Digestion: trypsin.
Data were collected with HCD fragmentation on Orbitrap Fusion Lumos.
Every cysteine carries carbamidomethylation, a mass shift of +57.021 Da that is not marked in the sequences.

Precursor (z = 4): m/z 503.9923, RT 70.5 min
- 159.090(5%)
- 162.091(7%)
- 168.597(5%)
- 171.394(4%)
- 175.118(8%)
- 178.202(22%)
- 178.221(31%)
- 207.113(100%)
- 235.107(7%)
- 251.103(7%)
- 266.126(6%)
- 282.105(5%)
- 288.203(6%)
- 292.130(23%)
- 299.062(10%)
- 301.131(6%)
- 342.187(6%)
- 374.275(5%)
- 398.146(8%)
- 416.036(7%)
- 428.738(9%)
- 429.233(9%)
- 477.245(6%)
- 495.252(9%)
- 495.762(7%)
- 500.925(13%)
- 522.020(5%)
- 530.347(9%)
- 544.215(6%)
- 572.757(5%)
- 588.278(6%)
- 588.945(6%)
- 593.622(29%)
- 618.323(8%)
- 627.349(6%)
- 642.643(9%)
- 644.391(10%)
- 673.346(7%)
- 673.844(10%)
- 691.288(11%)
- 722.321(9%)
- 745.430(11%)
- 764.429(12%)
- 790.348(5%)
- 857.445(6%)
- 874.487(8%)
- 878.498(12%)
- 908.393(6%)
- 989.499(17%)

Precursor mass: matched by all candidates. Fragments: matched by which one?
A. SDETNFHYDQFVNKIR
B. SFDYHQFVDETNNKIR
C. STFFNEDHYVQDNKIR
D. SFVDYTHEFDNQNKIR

B = SFDYHQFVDETNNKIR.

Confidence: confident
Matched peaks:
175.118,y1
288.203,y2
530.347,y4
644.391,y5
745.430,y6
874.487,y7
989.499,y8
495.252,y8^2
618.323,y10^2
500.925,y12^3
593.622,y14^3
642.643,y15^3
235.107,b2
627.349,y5-NH3
857.445,y7-NH3
428.738,y7-H2O^2
429.233,y7-NH3^2
673.346,y11-H2O^2
673.844,y11-NH3^2
207.113,a2
266.126,internal-HQ
301.131,internal-YH
544.215,internal-DYHQ